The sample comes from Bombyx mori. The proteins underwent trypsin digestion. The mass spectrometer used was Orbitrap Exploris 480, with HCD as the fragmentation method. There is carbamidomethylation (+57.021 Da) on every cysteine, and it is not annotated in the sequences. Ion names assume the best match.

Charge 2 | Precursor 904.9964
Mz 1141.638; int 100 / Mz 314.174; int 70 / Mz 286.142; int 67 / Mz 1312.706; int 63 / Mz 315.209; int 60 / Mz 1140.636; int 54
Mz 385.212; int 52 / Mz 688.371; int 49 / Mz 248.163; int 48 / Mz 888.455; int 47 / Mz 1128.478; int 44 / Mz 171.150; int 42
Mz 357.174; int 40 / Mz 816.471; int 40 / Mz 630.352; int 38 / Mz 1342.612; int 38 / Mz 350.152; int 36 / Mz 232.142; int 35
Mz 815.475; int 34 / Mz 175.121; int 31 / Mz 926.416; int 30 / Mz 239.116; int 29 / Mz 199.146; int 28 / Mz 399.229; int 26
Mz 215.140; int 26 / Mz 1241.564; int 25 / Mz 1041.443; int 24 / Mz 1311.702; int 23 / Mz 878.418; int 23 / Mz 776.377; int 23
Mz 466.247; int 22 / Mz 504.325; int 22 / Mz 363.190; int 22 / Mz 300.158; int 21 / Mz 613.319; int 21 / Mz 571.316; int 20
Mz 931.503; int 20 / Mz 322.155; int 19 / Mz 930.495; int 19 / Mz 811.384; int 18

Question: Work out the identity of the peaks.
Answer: 248.16 = y2, 363.19 = y3, 630.35 = y6, 815.48 = y8, 930.50 = y9, 1140.64 = y11, 1311.70 = y13, 199.15 = b2, 314.17 = b3, 385.21 = b4, 613.32 = y6-17, 171.15 = a2, 286.14 = VDA internal, 300.16 = DAL internal, 399.23 = VDAL internal, 931.50 = y9+i

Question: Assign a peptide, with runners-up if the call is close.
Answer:
1) VVDALGNPIDGKGPIDTK - confident, 99%

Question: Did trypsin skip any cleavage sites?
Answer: The chain stayed uncut after K12, which makes 1.

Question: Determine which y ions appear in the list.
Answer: y2, y3, y6, y8, y9, y11 and y13.